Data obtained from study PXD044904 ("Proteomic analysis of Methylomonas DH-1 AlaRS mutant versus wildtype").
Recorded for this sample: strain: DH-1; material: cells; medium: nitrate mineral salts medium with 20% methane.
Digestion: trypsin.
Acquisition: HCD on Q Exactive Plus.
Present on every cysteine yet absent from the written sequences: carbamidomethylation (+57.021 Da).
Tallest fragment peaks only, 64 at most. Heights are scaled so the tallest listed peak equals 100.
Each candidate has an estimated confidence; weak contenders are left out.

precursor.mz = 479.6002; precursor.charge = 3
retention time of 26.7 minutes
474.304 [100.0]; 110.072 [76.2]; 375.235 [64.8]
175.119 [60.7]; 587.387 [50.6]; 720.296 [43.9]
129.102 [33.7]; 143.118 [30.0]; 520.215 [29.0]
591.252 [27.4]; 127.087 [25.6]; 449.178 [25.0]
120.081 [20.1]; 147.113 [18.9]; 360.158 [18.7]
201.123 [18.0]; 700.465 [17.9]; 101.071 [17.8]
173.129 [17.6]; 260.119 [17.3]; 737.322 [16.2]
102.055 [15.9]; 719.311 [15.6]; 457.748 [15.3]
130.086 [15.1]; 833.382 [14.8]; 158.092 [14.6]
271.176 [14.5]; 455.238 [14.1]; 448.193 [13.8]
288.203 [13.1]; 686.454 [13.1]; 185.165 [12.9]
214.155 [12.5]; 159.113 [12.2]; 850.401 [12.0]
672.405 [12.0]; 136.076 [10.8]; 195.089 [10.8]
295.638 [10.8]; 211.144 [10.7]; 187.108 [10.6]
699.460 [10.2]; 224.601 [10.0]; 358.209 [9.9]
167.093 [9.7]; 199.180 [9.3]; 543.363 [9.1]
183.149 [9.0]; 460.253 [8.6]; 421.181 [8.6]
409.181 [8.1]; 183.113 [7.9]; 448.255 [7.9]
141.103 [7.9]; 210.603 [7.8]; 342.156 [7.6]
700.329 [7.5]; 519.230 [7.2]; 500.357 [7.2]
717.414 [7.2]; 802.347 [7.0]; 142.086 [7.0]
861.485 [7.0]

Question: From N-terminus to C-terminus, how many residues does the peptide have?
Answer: Number of residues: 13.

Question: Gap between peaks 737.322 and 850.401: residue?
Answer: The gap amounts to 113.079; the matching residue is leucine or isoleucine (L/I) at residue mass 113.084.

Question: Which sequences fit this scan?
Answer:
  QAEHAAELLVSLR: 99%

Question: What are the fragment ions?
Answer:
101.071 → a1
102.055 → imm(E)
110.072 → imm(H)
158.092 → y1-NH3
159.113 → internal VS-CO
173.129 → internal SL-CO
175.119 → y1
183.113 → internal SL-H2O
187.108 → internal VS
201.123 → internal SL
224.601 → b4-H2O²⁺
260.119 → b5-H2O²⁺
271.176 → y2-NH3
288.203 → y2
295.638 → b6-H2O²⁺
358.209 → y3-NH3
360.158 → b7-H2O²⁺
375.235 → y3
409.181 → internal AEHA
448.193 → b4-H2O
449.178 → b4-NH3
474.304 → y4
519.230 → b5-H2O
520.215 → b5-NH3
587.387 → y5
591.252 → b6-NH3
700.465 → y6
719.311 → b7-H2O
720.296 → b7-NH3
737.322 → b7
833.382 → b8-NH3
850.401 → b8

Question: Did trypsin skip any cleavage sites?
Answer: No, none.